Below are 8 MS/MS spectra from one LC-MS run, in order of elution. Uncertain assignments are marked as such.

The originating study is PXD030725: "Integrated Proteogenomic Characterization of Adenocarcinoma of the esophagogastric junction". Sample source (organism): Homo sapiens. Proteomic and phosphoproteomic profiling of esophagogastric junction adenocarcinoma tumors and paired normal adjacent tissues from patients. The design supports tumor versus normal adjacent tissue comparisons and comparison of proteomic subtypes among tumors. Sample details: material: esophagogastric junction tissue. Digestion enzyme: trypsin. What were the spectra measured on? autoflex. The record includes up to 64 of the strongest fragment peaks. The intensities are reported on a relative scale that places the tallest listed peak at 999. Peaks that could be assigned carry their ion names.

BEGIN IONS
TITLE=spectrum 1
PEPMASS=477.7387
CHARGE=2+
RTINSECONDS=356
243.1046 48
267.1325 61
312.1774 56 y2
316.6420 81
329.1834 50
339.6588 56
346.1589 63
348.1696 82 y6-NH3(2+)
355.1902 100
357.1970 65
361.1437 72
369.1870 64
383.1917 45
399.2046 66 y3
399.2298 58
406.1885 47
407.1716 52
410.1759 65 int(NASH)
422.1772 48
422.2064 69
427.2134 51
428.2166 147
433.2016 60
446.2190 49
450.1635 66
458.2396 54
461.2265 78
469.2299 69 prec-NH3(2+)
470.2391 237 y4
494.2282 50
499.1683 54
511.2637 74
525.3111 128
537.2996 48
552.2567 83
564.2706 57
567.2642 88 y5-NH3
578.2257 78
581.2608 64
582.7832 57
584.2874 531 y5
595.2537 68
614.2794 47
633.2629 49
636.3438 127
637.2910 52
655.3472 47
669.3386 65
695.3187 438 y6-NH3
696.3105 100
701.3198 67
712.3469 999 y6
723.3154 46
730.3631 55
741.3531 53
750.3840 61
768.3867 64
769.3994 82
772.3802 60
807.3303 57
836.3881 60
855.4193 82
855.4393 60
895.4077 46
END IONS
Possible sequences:
- EIQNASHR | 99%
Modified residues: none
Precursor mass error: -5.3 ppm
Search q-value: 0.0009

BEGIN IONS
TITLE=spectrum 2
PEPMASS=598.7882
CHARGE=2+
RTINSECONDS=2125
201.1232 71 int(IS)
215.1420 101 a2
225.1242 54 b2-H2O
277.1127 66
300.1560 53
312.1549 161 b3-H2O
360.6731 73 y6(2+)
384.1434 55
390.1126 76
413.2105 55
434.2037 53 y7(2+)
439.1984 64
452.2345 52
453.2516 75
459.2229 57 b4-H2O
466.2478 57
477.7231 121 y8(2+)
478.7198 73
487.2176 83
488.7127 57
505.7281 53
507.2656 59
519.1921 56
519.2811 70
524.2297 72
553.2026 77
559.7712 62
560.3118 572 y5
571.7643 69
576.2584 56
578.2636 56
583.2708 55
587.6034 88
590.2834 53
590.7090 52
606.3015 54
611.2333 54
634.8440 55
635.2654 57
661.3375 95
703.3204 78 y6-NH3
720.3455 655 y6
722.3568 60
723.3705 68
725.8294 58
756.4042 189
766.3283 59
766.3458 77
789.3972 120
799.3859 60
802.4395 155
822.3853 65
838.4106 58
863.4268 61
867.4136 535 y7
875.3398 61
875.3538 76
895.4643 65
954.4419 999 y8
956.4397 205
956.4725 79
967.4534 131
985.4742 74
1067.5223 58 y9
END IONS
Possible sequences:
- EISFC(+57.02)SQGIR | 99%
Modified residues: carbamidomethylation on C5
Precursor mass error: -3.1 ppm
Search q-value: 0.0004

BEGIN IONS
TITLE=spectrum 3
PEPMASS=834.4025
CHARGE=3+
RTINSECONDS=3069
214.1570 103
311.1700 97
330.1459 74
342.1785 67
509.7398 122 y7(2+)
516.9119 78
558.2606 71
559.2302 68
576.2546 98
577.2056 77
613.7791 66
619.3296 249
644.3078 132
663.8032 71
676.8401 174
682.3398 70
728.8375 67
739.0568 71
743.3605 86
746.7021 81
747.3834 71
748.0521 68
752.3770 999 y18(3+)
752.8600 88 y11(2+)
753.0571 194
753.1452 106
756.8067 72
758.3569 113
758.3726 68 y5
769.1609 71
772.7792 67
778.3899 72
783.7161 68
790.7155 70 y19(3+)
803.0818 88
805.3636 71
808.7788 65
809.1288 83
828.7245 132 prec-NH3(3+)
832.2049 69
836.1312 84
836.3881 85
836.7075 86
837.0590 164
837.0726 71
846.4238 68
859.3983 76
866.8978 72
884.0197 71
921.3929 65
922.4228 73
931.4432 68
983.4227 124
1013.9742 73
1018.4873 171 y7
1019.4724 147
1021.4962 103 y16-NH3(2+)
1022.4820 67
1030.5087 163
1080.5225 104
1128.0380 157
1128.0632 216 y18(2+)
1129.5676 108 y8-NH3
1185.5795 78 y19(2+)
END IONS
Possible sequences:
- MDPVNNINVDKDKPYLYC(+57.02)FR | 90%
Modified residues: carbamidomethylation on C18
Precursor mass error: -0.9 ppm
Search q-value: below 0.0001

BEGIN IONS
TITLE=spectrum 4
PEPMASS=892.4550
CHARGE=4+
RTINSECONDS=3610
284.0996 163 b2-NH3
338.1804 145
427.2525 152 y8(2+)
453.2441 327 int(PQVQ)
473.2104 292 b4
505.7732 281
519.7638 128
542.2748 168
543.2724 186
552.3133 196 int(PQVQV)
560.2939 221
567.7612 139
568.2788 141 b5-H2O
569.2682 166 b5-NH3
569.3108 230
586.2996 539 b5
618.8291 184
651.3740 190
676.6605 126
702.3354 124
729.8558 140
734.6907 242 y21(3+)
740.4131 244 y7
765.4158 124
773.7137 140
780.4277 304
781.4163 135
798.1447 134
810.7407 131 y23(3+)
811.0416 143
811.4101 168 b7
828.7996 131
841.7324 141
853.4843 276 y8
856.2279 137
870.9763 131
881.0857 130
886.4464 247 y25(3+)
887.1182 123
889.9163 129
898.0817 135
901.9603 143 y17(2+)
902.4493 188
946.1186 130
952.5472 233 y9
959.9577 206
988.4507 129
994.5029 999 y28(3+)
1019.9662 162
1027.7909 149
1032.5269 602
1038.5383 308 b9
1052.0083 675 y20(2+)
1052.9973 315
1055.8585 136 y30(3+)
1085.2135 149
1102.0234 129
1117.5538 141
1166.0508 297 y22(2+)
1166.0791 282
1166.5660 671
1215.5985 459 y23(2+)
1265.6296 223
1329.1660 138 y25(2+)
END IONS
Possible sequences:
- WNTALPQVQVVEVGQDGGTYDKDNVLIQHSGAK | 90%
Modified residues: none
Precursor mass error: +3.0 ppm
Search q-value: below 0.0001

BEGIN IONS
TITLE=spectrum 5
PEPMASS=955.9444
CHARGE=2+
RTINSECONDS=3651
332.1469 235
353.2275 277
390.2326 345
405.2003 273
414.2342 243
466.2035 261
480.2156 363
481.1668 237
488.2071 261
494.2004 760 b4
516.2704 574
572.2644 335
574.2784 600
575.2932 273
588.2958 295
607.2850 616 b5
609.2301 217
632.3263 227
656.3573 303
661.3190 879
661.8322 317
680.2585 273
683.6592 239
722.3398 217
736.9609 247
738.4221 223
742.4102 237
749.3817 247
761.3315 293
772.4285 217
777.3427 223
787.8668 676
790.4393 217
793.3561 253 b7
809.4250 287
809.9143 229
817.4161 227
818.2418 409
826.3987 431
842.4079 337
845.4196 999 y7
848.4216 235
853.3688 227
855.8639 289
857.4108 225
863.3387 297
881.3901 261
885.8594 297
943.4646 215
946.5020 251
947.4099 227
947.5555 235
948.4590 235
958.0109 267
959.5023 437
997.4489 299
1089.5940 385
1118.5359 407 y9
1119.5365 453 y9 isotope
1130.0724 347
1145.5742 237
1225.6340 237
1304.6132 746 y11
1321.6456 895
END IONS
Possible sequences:
- GC(+57.02)IYLDAC(+57.02)IDVVQC(+57.02)PK | 90%
Modified residues: carbamidomethylation on C2, carbamidomethylation on C8 and carbamidomethylation on C14
Precursor mass error: +0.3 ppm
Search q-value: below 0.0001

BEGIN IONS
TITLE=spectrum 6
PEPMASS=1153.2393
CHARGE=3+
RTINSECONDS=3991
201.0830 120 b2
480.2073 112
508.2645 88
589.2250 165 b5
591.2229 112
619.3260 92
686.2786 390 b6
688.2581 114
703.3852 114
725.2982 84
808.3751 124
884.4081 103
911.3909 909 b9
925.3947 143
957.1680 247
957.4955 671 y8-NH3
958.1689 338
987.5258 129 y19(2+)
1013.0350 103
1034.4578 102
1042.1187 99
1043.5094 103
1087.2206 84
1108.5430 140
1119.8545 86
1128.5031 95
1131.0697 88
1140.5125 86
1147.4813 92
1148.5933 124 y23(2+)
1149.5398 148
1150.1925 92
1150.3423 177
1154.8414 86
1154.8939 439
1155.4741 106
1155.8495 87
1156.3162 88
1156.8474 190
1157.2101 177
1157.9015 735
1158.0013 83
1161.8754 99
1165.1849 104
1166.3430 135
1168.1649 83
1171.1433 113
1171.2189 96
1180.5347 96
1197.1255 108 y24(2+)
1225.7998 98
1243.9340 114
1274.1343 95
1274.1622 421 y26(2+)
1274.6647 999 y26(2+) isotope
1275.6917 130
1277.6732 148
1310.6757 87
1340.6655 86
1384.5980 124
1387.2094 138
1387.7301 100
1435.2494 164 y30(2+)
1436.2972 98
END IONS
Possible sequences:
- (+42.01)-SALC(+57.02)DPPGAPGPPGPAPATHGPAPLSAQELSQEIK | 60%
- something unlisted | 40%

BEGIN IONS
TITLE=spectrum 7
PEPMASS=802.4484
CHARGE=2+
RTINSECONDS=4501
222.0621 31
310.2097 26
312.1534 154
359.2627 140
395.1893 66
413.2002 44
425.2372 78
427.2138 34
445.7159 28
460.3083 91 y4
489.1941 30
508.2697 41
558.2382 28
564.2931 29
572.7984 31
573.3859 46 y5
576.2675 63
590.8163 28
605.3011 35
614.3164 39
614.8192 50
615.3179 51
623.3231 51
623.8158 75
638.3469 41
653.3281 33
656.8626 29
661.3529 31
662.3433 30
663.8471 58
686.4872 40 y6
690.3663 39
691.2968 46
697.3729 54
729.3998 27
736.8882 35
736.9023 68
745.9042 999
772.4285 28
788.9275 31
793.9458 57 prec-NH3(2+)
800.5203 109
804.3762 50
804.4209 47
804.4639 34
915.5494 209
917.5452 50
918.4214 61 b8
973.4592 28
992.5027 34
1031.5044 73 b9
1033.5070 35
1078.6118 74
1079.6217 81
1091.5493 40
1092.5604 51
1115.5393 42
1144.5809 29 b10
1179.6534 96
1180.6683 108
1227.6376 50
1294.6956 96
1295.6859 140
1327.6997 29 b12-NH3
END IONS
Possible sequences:
- GVQELFDEILLSLK | 60%
- something unlisted | 40%

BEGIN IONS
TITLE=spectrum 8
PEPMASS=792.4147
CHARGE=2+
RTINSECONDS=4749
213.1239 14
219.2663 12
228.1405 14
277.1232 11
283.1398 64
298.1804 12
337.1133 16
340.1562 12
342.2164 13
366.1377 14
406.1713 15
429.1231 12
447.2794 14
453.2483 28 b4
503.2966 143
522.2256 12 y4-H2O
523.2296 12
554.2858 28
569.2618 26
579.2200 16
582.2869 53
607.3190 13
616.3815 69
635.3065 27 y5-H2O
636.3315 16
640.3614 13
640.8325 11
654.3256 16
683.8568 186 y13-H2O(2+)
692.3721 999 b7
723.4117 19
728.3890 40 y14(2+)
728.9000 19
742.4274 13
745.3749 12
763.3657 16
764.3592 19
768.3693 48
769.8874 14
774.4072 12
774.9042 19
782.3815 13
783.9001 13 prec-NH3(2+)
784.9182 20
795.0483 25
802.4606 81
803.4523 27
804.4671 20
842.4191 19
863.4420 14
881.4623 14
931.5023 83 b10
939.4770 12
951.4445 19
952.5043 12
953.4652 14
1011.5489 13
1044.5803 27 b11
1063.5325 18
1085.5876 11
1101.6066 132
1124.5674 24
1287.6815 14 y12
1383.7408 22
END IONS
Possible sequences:
- QAPRAAPAAPLSYDR | 85%
- something unlisted | 15%
Modified residues: none
Precursor mass error: -4.3 ppm
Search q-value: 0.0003